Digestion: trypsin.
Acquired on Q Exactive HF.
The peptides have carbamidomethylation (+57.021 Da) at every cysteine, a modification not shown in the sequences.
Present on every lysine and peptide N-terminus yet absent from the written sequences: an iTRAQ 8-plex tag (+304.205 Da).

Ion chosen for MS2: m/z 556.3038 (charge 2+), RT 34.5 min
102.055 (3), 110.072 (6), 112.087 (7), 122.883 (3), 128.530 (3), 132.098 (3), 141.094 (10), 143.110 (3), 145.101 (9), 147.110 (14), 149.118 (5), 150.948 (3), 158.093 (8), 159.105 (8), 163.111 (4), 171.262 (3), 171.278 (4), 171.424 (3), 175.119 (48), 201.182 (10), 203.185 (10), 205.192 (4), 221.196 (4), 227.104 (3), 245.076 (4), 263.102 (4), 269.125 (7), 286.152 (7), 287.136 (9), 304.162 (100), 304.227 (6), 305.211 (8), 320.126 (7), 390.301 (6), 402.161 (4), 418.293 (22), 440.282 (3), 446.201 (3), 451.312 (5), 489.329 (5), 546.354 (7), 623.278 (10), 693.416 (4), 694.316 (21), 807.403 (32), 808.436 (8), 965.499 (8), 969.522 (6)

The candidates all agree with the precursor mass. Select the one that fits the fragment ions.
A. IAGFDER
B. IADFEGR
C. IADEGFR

Answer: A, IAGFDER. Matched b and y ions stand at 9 for A, 5 for B and 5 for C.

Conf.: confident
Ion assignments: 102.055 (E immonium); 112.087 (R-NH3 immonium); 158.093 (y1-NH3); 175.119 (y1); 245.076 (DE internal); 263.102 (FD internal); 286.152 (y2-H2O); 287.136 (y2-NH3); 304.162 (y2); 305.211 (tag ion); 390.301 (a1); 402.161 (y3-NH3); 418.293 (b1); 489.329 (b2); 546.354 (b3); 623.278 (y5); 693.416 (b4); 694.316 (y6); 808.436 (b5)